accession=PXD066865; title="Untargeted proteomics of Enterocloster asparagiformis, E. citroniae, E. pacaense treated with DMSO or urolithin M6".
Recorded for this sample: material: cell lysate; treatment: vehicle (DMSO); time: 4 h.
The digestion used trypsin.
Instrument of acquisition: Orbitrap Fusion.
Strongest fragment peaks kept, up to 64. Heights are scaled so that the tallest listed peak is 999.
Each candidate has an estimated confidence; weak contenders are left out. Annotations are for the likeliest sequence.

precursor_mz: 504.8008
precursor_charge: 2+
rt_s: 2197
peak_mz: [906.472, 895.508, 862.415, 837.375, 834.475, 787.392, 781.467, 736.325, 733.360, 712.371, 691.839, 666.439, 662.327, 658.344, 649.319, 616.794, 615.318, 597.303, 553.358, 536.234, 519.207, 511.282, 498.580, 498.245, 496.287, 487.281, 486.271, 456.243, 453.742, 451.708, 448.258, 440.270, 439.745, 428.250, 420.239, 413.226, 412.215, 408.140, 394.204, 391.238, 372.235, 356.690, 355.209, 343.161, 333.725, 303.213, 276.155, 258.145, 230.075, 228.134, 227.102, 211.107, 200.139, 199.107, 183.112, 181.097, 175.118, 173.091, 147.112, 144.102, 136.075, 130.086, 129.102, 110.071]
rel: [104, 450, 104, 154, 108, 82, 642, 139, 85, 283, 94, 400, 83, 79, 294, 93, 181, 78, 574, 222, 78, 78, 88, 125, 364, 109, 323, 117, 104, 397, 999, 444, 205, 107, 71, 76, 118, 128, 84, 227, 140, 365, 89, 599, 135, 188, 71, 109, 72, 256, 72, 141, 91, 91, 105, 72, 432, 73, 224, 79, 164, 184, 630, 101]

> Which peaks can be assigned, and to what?
ion	m/z
y1+	175.12
y2+	303.21
y3+	440.27
y4+	553.36
y5+	666.44
y5++	333.73
y6+	781.47
y6++	391.24
y7+	895.51
y7++	448.26
b2+	228.13
b3+	343.16
b4+	456.24
b7+	834.48
y7-NH3++	439.75
b2-NH3+	211.11
a2+	200.14
a4+	428.25
prec-NH3++	496.29
int ND	230.08
immonium H	110.07

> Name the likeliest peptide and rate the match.
INDLLHKR
Certainty: 99%

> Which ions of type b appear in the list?
b2, b3, b4 and b7.